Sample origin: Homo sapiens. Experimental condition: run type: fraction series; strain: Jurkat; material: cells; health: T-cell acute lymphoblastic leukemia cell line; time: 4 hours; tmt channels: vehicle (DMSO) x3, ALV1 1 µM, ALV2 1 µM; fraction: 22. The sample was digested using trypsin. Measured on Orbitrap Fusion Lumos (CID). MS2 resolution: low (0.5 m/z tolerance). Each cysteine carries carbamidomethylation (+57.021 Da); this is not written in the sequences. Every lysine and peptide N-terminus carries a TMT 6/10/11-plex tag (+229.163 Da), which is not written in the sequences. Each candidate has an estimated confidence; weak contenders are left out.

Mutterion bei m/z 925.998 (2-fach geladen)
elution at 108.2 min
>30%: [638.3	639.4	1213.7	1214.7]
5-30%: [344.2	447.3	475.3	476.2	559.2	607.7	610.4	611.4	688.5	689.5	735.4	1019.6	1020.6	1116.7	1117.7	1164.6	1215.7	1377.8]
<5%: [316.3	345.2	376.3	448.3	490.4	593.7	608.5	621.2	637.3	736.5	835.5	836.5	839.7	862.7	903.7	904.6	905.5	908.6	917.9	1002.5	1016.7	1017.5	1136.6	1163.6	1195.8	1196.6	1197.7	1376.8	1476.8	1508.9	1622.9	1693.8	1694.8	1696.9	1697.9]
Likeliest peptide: NMYPPPSFPTNK [0.99]
Mods: only the fixed ones
Calculated mass: 1849.9802 Da
Share of listed intensity explained: 53%
Protein match: Pogo transposable element with ZNF domain (POGZ, Q7Z3K3)
Taxon: Homo sapiens
Fragment annotation: a1 = 316.3, b1 = 344.2, y1 = 376.3, a2 = 447.3, b2 = 475.3, b2 13C = 476.2, y2 = 490.4, y8^2 = 559.2, y9^2 = 607.7, a3 = 610.4, b3 = 638.3, y4 = 688.5, y4 13C = 689.5, b4 = 735.4, b4 13C = 736.5, y5 = 835.5, y7 = 1019.6, y8 = 1116.7, b8 = 1163.6, y9-17 = 1196.6, y9-17 13C = 1197.7, y9 = 1213.7, y10 = 1376.8